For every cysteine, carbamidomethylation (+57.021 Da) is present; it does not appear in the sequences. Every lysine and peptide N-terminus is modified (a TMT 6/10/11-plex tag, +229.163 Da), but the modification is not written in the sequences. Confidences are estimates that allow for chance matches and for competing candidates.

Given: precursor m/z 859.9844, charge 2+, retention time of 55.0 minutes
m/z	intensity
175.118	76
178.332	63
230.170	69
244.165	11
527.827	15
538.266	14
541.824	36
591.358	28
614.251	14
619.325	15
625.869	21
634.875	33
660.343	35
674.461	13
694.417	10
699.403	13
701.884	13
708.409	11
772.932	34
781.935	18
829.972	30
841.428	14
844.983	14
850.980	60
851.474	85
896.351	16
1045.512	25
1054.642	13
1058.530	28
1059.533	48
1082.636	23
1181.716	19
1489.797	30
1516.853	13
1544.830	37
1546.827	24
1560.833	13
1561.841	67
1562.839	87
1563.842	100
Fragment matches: y1 +R (175.118), y4 +SFE (538.266), y7 +GFV (841.428), y9 +GF (1045.512), y10++ +K (701.884), b2 +SK (674.461), b6 (1082.636), b6++ (541.824), b7 +V (1181.716), b7++ (591.358), b8++ +S (634.875), b9++ +F (708.409), b10 +E (1544.830), b10++ (772.932), y5-H2O (619.325), b8-H2O++ (625.869), b9-H2O++ (699.403), a6 (1054.642), a10 (1516.853), precursor-H2O++ (850.980), precursor-NH3++ (851.474), whole tag (230.170)
Sequences that fit:
* SKGFGFVSFER (firm)
PTMs: only the fixed ones
Chemical formula: C75[13C]8H125N17[15N]2O20
Calculated monoisotopic mass: 1717.9557 Da
Precursor mass error: -0.9 ppm
Matched intensity: 51%
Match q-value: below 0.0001
Measured neutral mass: 1717.954 Da
Order not fixed by the main ion series: G3-F4, G5-F6

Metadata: organism=Homo sapiens. Experimental condition: material: cultured cells. Digestion of the proteins employed trypsin. Tandem mass spectra were obtained on Orbitrap Fusion Lumos by means of HCD fragmentation.